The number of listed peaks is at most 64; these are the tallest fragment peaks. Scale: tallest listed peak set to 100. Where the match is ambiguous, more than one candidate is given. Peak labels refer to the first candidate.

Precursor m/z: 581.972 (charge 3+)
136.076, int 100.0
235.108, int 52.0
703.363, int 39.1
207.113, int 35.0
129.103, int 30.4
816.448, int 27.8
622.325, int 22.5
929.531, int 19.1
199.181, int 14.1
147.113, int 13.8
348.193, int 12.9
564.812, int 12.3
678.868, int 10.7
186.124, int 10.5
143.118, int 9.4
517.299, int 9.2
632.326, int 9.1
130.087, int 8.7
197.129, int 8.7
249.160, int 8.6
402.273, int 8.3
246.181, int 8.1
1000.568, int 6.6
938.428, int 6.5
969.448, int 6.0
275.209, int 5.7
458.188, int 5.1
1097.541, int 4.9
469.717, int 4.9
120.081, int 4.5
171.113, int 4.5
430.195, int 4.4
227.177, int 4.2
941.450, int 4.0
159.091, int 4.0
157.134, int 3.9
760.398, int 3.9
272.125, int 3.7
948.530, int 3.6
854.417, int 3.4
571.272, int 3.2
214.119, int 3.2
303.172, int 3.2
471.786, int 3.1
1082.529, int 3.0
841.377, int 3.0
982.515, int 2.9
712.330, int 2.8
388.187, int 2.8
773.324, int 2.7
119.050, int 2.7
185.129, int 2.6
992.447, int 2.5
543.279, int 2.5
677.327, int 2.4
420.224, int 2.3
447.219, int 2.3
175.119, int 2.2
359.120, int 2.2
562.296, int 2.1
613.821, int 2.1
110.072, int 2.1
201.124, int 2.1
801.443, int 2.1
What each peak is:
129.103 y1-H2O+
130.087 y1-NH3+
136.076 imm(Y)
147.113 y1+
159.091 imm(W)
197.129 a2+
207.113 b2-H2O+
275.209 y2+
388.187 b3+
564.812 y9++
622.325 y10++
678.868 y11++
760.398 y12++
Match: (-17.03)-QLYIDGEWREPVKK
Chance of being right: 99%
Mods: cyclisation to pyroglutamate on the N-terminus | Chemical formula: C81H122N20O23 | Bond coverage: 6 of 13 | Measured neutral mass: 1742.894 Da
Likely interfering peptide: AVEWDAAWSK (2+), giving b2+ 171.113, y3+ 420.224, y5+ 562.296, y6+ 677.327, y8+ 992.447

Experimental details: The sample was digested using trypsin. Fragmentation was done with HCD.